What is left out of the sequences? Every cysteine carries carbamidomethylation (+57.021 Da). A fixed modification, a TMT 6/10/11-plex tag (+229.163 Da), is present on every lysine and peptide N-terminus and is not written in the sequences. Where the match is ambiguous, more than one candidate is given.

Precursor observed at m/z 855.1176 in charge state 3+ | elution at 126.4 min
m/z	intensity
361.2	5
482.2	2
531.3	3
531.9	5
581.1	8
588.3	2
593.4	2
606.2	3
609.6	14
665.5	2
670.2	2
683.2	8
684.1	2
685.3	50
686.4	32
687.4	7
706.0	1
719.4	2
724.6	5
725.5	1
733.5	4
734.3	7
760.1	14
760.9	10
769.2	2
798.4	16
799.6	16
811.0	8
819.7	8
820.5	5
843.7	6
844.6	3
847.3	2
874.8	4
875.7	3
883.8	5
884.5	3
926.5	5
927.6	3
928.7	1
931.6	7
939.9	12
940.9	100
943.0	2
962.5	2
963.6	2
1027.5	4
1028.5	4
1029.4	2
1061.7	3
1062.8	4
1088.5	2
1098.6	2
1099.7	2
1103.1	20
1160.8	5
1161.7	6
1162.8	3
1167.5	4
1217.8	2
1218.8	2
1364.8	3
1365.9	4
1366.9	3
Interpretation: QSPQYEVVGFTATQIPNIEGR
Confidence: 0.99
Runners-up: n/a
Mods: only the fixed ones
Elemental formula: C111[13C]4H180N29[15N]O36
Calculated mass: 2562.3281 Da
Share of listed intensity explained: 32%
Bond coverage: 11 of 20
Protein match: Cobalamin synthesis protein P47K (PAPYR_6463, A0ABQ8UME8)
Measured neutral mass: 2562.331 Da
Fragment matches:
y6	685.3
y7	798.4
b12-H2O++	760.1
b9++	609.6
b15++	939.9
b8++	581.1
b10++	683.2
y3	361.2
y8	926.5
b11++	733.5
y9	1027.5
b7	1061.7
b10	1364.8
y8 isotope	927.6
b6	962.5
y10	1098.6
b6 isotope	963.6

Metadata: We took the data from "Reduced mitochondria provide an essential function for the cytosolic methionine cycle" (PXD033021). Sample origin: Paratrimastix pyriformis. Experimental condition: material: cells; tmt channels: differential centrifugation subcellular fractions (LOPIT). Digestion enzyme: trypsin. The measurements used Orbitrap Fusion as the mass spectrometer and CID for fragmentation. MS2 resolution: low (0.5 m/z tolerance).